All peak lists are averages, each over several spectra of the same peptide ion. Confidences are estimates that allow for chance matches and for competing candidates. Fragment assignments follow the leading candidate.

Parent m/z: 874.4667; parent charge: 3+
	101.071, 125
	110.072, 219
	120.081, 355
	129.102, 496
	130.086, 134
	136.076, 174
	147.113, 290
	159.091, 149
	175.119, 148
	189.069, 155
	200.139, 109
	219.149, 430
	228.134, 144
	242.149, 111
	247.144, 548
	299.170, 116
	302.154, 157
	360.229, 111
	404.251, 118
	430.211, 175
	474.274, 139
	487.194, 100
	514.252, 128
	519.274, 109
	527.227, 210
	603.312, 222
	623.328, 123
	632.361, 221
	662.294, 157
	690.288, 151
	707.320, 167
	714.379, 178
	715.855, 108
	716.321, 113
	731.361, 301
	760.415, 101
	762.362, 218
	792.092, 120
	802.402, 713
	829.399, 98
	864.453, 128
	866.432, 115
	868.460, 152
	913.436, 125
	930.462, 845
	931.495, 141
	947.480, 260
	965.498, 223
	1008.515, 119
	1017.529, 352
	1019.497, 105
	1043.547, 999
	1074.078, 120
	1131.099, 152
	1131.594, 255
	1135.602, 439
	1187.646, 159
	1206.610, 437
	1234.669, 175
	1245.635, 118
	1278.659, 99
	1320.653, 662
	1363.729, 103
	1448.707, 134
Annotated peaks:
y1 +K: 147.11
y8: 864.45
y9 +T: 965.50
y11 +GI: 1135.60
y12 +V: 1234.67
y13 +E: 1363.73
b10: 1187.65
y1-H2O: 129.10
y1-NH3: 130.09
y9-H2O: 947.48
parent-H2O+++: 868.46
immonium F: 120.08
Assignment: FKLDDVREALAEVGITGMTVTEVK, high, 90%
Modifications: none
Molecular formula: C115H193N29O38S
Calculated mass: 2620.3782 Da
Intensity explained: 20%
Taxon: Escherichia coli

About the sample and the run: Sample species: Escherichia coli. Ions fragmented via HCD.